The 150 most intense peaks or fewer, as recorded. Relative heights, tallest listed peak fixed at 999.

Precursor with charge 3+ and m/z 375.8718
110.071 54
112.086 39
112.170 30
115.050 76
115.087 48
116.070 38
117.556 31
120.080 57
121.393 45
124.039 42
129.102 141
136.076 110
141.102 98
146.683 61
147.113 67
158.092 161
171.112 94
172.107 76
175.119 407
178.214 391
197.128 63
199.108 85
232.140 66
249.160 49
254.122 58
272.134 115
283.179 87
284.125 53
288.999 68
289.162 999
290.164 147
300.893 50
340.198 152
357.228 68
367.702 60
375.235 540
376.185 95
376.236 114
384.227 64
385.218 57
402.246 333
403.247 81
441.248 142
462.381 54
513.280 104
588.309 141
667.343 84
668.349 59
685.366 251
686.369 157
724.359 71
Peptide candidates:
1) TPK[GG]PGELGGR (confident)
Chemical formula: C47H80N16O16
Intensity explained: 57%
Protein: Peptide-N(4)-(N-acetyl-beta-glucosaminyl)asparagine amidase (NGLY1, Q96IV0)
Protein's organism: Homo sapiens
Fragment matches: y3 = 289.16, y1 = 175.12, y4 = 402.25, y7 = 685.37, y1-NH3 = 158.09, y7 M+1 = 686.37, PK[GG] internal = 340.20, y3 M+1 = 290.16, b3 = 441.25, y6 = 588.31, y3-NH3 = 272.13, y5-H2O = 513.28, a2 = 171.11, b2 = 199.11, y4 M+1 = 403.25, GG internal = 115.05, b6 = 724.36, y2 = 232.14, y4-NH3 = 385.22, PGE internal = 284.13, Imm-R-NH3 = 112.09

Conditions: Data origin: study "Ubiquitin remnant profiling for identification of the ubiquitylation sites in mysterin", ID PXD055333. This one is from Homo sapiens. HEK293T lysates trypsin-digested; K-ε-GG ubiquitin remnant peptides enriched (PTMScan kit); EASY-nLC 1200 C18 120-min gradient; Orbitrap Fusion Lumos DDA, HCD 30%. Sample details: strain: HEK293T; material: cells; genotype: mysterin ATPase mutant (K2426A/K2775A) overexpression; extract: K-ε-GG ubiquitin remnant peptide enrichment. Protein cleavage by trypsin. Spectra were acquired by HCD fragmentation; the instrument was Orbitrap Fusion Lumos.